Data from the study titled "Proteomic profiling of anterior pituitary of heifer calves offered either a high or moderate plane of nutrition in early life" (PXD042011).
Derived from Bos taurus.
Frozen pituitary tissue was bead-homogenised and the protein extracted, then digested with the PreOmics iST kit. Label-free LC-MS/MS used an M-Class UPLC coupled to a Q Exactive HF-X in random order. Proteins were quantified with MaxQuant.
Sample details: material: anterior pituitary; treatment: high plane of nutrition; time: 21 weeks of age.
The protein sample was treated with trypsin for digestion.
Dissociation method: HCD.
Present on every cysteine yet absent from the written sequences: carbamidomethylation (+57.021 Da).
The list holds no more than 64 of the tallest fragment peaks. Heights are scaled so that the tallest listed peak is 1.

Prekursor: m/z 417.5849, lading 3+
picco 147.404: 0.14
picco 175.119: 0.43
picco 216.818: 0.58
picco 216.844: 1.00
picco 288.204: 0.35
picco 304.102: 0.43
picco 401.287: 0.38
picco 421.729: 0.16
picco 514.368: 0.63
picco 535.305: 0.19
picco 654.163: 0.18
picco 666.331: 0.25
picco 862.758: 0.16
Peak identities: 514.368 [y4] | 175.119 [y1] | 401.287 [y3] | 288.204 [y2] | 666.331 [b6] | 535.305 [b5]
Candidate sequences: {"GLHLNMALILR": 0.99}
Formula: C56H99N17O13S; Error: -0.0 ppm; Intensity explained: 46%; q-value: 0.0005; Species: Bos taurus; Measured neutral mass: 1249.733 Da